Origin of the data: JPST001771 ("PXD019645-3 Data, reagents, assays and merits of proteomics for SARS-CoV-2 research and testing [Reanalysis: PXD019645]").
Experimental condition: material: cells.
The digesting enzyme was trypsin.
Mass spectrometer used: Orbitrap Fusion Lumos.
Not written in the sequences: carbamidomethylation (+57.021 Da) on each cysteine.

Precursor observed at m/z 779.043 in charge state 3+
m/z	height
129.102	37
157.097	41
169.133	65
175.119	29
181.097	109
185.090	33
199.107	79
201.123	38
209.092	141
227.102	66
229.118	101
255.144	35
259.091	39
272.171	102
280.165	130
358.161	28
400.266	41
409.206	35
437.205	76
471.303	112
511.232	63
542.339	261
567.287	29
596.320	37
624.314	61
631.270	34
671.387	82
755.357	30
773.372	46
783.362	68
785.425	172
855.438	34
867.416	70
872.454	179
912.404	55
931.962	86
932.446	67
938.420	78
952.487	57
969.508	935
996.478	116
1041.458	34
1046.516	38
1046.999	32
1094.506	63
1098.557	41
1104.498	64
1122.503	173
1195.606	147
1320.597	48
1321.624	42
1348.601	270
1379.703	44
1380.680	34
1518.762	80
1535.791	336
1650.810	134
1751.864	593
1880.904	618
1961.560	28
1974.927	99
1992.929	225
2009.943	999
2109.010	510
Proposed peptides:
* EPVEETDRPSPEPSNEAAKPR (prob. 99%)
Share of listed intensity explained: 85%
Backbone bonds with an ion: 18 of 20
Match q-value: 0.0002
Measured neutral mass: 2334.107 Da
Order not shown by the fragments: E1-P2, P9-S10
Matched peaks: y18 at 2009.943, y9 at 969.508, y17 at 1880.904, y16 at 1751.864, y19 at 2109.010, y14 at 1535.791, b12-H2O at 1348.601, y5 at 542.339, y18-NH3 at 1992.929, y8 at 872.454, b10-H2O at 1122.503, y7 at 785.425, y11 at 1195.606, b2-H2O at 209.092, y15 at 1650.810, y18-H2O(2+) at 996.478, y4 at 471.303, y2 at 272.171, int(VE) at 229.118, y17-H2O(2+) at 931.962, y6 at 671.387, y14-NH3 at 1518.762, a2 at 199.107, b8-H2O at 938.420, b4-H2O at 437.205, y17-NH3(2+) at 932.446, b2 at 227.102, y9-NH3 at 952.487, prec-NH3(3+) at 773.372, y13 at 1379.703, y3 at 400.266, int(PS-CO) at 157.097, y10 at 1098.557, int(EE) at 259.091, int(VE-CO) at 201.123, y2-NH3 at 255.144, y8-NH3 at 855.438, int(PS) at 185.090, y1 at 175.119, int(VEE) at 358.161